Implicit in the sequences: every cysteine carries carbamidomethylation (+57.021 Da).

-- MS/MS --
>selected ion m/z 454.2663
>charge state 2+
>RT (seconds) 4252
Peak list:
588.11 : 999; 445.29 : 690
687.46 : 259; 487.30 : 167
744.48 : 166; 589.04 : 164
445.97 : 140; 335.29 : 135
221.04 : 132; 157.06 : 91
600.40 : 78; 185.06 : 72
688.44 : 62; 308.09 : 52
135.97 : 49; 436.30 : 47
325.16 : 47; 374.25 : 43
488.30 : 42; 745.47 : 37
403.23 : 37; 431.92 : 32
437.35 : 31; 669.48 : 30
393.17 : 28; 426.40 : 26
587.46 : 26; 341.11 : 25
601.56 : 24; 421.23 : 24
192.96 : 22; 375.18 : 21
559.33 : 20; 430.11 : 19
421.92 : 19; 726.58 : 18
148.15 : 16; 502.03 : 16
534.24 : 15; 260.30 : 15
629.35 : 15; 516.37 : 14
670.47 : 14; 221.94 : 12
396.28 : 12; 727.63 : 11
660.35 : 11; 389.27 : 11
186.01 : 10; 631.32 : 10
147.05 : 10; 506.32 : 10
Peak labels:
y3: 374.25
y4: 487.30
y5: 600.40
y6: 687.46
y7: 744.48
b2: 221.04
b3: 308.09
b4: 421.23
y6-H2O: 669.48
y6-H2O++: 335.29
b4-H2O: 403.23
a4: 393.17
parent-H2O++: 445.29
y4 M+1: 488.30
y5 M+1: 601.56
y6 M+1: 688.44
y7 M+1: 745.47
Peptide call: YGSLLNIK
Match probability: 99%
Elemental formula: C42H70N10O12
Calculated mass: 906.5175 Da
Cleavages seen: 5 of 7
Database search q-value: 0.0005
From protein: DhaL domain-containing protein (HNR31_000802, A0A7V9Z4Q5)
Protein positions: 305-312
Neutral mass: 906.518 Da

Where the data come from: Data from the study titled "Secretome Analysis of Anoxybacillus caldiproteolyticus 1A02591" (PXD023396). The sample comes from Thermaerobacillus caldiproteolyticus. Experimental condition: strain: 1A02591; material: culture supernatant (secretome); medium: casein medium (0.3% casein, 0.2% yeast extract, artificial seawater, pH 7.5); time: 12 h growth at 55°C; extract: TCA/acetone precipitated proteins, trypsin digest; genome: JAEILW000000000. The peptides result from digestion with trypsin. Peptides were fragmented with CID and the spectra were recorded on LTQ Orbitrap Elite. Low-resolution MS/MS; allow 0.5 m/z on fragment masses.